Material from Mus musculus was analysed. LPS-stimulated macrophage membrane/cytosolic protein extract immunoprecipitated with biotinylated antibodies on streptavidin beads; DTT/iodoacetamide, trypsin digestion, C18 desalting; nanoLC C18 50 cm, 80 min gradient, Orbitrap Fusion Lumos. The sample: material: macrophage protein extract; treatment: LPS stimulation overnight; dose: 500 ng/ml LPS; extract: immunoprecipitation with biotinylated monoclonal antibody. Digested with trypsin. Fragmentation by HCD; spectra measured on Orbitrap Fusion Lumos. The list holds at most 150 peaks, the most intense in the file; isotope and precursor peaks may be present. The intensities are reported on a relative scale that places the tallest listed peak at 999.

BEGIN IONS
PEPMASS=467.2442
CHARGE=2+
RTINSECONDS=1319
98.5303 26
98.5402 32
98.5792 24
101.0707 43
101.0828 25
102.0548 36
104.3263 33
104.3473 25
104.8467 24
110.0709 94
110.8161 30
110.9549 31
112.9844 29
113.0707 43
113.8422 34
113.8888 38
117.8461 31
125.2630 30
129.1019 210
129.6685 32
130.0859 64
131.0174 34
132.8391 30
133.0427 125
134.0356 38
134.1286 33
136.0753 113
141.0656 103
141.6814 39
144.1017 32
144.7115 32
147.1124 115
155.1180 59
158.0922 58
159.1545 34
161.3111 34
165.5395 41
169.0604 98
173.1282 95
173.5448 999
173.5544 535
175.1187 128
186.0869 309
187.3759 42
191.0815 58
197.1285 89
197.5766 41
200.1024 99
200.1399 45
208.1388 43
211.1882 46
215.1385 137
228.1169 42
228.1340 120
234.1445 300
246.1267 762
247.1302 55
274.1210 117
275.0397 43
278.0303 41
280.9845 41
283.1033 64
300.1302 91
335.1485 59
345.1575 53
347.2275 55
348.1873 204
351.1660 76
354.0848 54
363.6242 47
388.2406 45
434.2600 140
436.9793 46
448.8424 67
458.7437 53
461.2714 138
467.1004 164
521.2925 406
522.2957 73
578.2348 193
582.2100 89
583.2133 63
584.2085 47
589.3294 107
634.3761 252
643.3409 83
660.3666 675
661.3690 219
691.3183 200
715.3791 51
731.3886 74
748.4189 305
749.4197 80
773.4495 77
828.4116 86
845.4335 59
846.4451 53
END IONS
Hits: {"C[Carbamidomethyl]LAQINSK": "99%"}
Modifications: carbamidomethylation on C1
Chemical formula: C38H68N12O13S
Monoisotopic mass: 932.4750 Da
Precursor error: -1.2 ppm
Explained intensity: 31%
Backbone bonds with an ion: 7 of 7
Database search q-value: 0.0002
Measured neutral mass: 932.474 Da
Peak identities: [(147.1124, "y1"), (234.1445, "y2"), (348.1873, "y3"), (461.2714, "y4"), (589.3294, "y5"), (660.3666, "y6"), (773.4495, "y7"), (274.1210, "b2"), (345.1575, "b3"), (129.1019, "y1-H2O"), (130.0859, "y1-NH3"), (643.3409, "y6-NH3"), (133.0427, "a1"), (246.1267, "a2"), (101.0707, "imm. Q"), (247.1302, "a2 isotope"), (661.3690, "y6 isotope")]
Further peaks fit a co-eluting peptide: ANNLSSLSK, charge 2, m/z 467.25; its peaks: b2 186.0869, b3 300.1302, y3 347.2275, y4 434.2600, y5 521.2925, y6 634.3761, y7 748.4189